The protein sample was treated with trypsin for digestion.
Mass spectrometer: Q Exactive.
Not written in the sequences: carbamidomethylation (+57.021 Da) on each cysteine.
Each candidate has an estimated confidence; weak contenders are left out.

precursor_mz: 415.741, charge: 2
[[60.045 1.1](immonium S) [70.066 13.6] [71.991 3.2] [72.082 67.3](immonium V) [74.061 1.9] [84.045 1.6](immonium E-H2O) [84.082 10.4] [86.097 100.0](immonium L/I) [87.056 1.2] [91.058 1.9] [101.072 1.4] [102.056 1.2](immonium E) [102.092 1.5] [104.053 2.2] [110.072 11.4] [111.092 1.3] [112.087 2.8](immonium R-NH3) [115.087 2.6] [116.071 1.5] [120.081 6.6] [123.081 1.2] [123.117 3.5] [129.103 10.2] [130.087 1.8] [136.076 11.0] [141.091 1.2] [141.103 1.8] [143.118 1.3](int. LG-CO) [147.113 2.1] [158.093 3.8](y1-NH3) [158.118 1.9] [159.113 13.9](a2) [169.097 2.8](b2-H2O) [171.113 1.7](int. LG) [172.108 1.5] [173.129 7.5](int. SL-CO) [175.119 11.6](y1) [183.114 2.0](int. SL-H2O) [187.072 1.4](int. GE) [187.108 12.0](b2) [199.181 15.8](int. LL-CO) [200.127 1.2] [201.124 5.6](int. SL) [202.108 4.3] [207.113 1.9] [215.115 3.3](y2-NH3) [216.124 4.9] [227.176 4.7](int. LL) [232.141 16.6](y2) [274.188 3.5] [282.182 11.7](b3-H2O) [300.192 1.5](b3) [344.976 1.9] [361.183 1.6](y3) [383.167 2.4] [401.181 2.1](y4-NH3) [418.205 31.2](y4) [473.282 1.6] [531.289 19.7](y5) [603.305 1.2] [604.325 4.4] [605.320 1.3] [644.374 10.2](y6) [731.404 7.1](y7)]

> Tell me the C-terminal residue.
Arginine (R)

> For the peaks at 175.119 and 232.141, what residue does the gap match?
The residue mass of glycine (G) is 57.021, which matches the gap of 57.022.

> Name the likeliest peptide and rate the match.
VSLLGEGR (99%)